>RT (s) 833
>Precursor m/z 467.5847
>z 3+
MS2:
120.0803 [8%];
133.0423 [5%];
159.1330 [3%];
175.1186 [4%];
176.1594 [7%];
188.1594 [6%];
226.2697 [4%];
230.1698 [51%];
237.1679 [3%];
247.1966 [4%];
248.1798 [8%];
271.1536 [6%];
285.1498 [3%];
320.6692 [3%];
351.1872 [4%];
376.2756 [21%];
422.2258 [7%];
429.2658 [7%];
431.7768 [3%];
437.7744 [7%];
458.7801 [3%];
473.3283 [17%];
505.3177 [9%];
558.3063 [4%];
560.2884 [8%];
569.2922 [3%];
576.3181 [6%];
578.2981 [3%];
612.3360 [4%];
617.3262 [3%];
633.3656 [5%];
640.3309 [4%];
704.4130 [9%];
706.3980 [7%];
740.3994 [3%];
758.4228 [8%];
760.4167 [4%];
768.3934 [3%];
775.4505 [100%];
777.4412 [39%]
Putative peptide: RGHAFAQC[Carbamidomethyl]PK[TMT6plex]
Probability: 99%
Modifications: carbamidomethylation on C8 and a TMT 6/10/11-plex tag on K10; Calculated monoisotopic mass: 1399.7346 Da; Precursor mass error: -1.6 ppm; Explained intensity: 34%; Source protein: Zinc finger CCHC domain-containing protein 3 (ZCCHC3, Q9NUD5); Position in protein: 378-387; Species: Homo sapiens; Residues whose order the peaks leave open: R1-H3
Labelled peaks: y_1 376.2756 | y_2 473.3283 | y_2++ 237.1679 | b_3 351.1872 | b_4 422.2258 | b_5 569.2922 | b_5++ 285.1498 | b_6 640.3309 | b_6++ 320.6692 | b_7 768.3934 | a_6 612.3360 | a_7 740.3994 | immonium F 120.0803 | immonium C(cam) 133.0423 | whole tag 230.1698

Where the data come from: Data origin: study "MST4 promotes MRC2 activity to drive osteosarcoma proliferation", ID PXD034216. Sample species: Homo sapiens. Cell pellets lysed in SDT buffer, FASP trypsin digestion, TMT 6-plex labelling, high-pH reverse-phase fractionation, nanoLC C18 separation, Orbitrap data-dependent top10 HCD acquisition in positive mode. Recorded for this sample: strain: SaOS-2; material: osteosarcoma cells; tmt mix: MST4 overexpression and empty vector control, three replicates each. Peptides were generated by digestion with trypsin. Which instrument and fragmentation? Orbitrap Fusion and HCD.